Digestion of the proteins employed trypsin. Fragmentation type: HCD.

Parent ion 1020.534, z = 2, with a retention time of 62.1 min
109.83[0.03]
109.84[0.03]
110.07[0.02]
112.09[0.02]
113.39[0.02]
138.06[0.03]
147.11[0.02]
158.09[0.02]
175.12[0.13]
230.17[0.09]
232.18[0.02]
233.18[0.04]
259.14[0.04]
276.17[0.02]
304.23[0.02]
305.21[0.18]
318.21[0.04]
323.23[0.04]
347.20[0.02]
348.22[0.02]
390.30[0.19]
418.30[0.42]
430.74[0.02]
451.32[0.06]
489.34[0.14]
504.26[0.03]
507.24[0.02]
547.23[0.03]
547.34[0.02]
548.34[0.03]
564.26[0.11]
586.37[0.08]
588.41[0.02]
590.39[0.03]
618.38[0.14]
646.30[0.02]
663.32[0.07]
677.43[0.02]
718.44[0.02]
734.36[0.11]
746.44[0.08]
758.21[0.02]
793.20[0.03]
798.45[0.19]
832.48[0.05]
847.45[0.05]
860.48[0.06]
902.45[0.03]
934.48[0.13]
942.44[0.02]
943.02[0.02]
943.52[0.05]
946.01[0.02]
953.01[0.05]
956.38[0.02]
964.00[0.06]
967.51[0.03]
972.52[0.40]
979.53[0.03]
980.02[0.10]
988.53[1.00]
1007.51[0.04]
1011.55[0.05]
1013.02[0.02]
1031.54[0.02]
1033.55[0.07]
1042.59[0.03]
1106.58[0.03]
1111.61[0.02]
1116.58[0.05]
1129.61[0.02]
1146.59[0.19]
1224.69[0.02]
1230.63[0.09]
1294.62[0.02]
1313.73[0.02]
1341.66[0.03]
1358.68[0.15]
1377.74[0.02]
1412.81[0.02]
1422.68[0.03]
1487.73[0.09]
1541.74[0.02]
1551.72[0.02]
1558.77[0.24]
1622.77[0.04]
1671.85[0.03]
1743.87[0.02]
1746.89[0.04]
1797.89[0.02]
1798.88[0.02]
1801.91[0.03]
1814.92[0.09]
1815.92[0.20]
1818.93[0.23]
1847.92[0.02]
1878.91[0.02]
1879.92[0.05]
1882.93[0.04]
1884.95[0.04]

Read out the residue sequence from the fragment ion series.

The precursor appears at m/z 1020.534 with charge 2+; its neutral mass is 2039.053 Da.

y ions in order from the C-terminus, measured from water plus a proton (19.018):
y1 175.12: +156.10 = R
y2 276.17: +101.05 = T
y3 347.20: +71.03 = A
y4 507.24: +160.04 = C(+57.02)
y5 564.26: +57.02 = G
y6 663.32: +99.06 = V
y7 734.36: +71.04 = A
y8 847.45: +113.09 = L/I
y9 934.48: +87.03 = S
y10 1033.55: +99.07 = V
y12 1294.62: +261.07 = possibly C(+57.02) + T, or M(+15.99) + N
y13 1422.68: +128.06 = Q
y14 1551.72: +129.04 = E
y15 1622.77: +71.05 = A
Gap from the last y ion to MH+: 417.29 = L/I with the terminal +304.21

Starting from a proton (1.007), the b series reads from the N-terminus:
b1 418.30: +417.29 = L/I with the terminal +304.21
b2 489.34: +71.04 = A
b3 618.38: +129.04 = E
b4 746.44: +128.06 = Q
b5 860.48: +114.04 = N
b6 1007.51: +147.03 = M(+15.99)
b7 1106.58: +99.07 = V
b(n) 1377.74: +271.16 = a gap that this step does not resolve

The match is (+304.21)-IAEQNM(+15.99)VSIAVGC(+57.02)ATR (calculated mass 2039.046 Da). The ladders do not distinguish L from I.

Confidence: confident
Assigned peaks: 112.09 (immonium R-NH3); 158.09 (y1-NH3); 175.12 (y1); 259.14 (y2-NH3); 276.17 (y2); 305.21 (cleaved tag); 347.20 (y3); 390.30 (a1); 418.30 (b1); 489.34 (b2); 507.24 (y4); 547.23 (y5-NH3); 564.26 (y5); 590.39 (a3); 618.38 (b3); 646.30 (y6-NH3); 663.32 (y6); 718.44 (a4); 734.36 (y7); 746.44 (b4); 832.48 (a5); 847.45 (y8); 860.48 (b5); 934.48 (y9); 943.52 (b6-CH4SO); 979.53 (a6); 988.53 (precursor-CH4SO^2+); 1007.51 (b6); 1033.55 (y10); 1042.59 (b7-CH4SO); 1106.58 (b7); 1116.58 (y11-CH4SO); 1230.63 (y12-CH4SO); 1294.62 (y12); 1313.73 (b10-CH4SO); 1358.68 (y13-CH4SO); 1377.74 (b10); 1412.81 (b11-CH4SO); 1422.68 (y13); 1487.73 (y14-CH4SO); 1551.72 (y14); 1558.77 (y15-CH4SO); 1622.77 (y15); 1746.89 (b14-H2O); 1847.92 (b15-H2O)